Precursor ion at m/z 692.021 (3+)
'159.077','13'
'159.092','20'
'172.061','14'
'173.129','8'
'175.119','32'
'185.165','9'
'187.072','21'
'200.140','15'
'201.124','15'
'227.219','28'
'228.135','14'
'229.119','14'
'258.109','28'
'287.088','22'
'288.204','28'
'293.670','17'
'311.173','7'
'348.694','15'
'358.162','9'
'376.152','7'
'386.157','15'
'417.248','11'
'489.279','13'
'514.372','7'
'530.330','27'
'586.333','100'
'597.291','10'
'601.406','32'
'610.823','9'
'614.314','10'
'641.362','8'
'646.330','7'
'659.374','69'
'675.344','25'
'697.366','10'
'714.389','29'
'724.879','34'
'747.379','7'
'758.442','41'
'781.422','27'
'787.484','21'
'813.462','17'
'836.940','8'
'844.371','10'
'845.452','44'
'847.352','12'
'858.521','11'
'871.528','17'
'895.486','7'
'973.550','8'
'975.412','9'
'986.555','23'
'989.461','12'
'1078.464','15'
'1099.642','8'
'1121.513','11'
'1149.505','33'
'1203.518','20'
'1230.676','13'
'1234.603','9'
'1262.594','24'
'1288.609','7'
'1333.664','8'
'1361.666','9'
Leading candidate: ADAVDDKEMLDLVELEIR (confident)
Calculated mass: 2073.0300 Da; Intensity explained: 32%; Cleavages seen: 12 of 17; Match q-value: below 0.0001; From protein: Elongation factor Tu (tufm, Q5BJ17); Position in protein: 178-195; Neutral mass: 2073.041 Da; Order not shown by the fragments: A1-D2, V4-E8
Interpreted peaks: [(159.077, "a2"), (175.119, "y1"), (187.072, "b2"), (258.109, "b3"), (288.204, "y2"), (417.248, "y3"), (530.330, "y4"), (641.362, "y5-18"), (659.374, "y5"), (758.442, "y6"), (844.371, "b8"), (871.528, "y7"), (975.412, "b9"), (986.555, "y8"), (1099.642, "y9"), (1203.518, "b11"), (1230.676, "y10")]

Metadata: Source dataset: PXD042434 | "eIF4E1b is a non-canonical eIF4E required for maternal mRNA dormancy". The sample derives from Danio rerio. The proteins underwent trypsin digestion. The experiment used HCD for fragmentation.